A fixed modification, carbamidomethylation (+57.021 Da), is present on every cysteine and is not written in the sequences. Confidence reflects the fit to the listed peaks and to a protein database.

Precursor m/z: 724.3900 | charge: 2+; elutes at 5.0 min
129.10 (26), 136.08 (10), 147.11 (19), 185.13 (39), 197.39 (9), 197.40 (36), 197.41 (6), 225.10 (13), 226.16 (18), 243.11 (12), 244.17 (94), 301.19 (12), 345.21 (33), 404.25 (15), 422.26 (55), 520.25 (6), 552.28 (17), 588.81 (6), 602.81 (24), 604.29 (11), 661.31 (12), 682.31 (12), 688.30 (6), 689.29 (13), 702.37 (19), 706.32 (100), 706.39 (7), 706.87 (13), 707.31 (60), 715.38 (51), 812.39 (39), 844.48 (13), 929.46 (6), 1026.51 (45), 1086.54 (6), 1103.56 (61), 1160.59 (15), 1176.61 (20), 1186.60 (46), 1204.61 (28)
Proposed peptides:
1. RKHPPVESGDTPK - very high
Modified residues: none
Intensity explained: 57%
Bond coverage: 6 of 12
Protein: DNA (cytosine-5)-methyltransferase 3A (DNMT3A, Q9Y6K1)
Protein's organism: Homo sapiens
Order not fixed by the main ion series: R1-H3, P5-E7, S8-D10
Assigned peaks: y1-H2O at 129.10, y1 at 147.11, y2-H2O at 226.16, y2 at 244.17, y3 at 345.21, b3-H2O at 404.25, b3 at 422.26, b10 2+ at 552.28, b11 2+ at 602.81, y6 at 604.29, precursor-H2O 2+ at 715.38, b7 at 844.48, y9 at 929.46, y10 at 1026.51, b10-NH3 at 1086.54, b10 at 1103.56, a11 at 1176.61, b11-H2O at 1186.60, b11 at 1204.61

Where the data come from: The sample is from Homo sapiens. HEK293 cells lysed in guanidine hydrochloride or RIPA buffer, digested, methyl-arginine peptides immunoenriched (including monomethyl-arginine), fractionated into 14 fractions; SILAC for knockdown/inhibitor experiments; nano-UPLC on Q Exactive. Conditions of this sample: strain: HEK293; material: cells; extract: total proteome; method: SILAC labelling; fraction: 11. Proteins were cut into peptides with trypsin. The fragments were produced by HCD.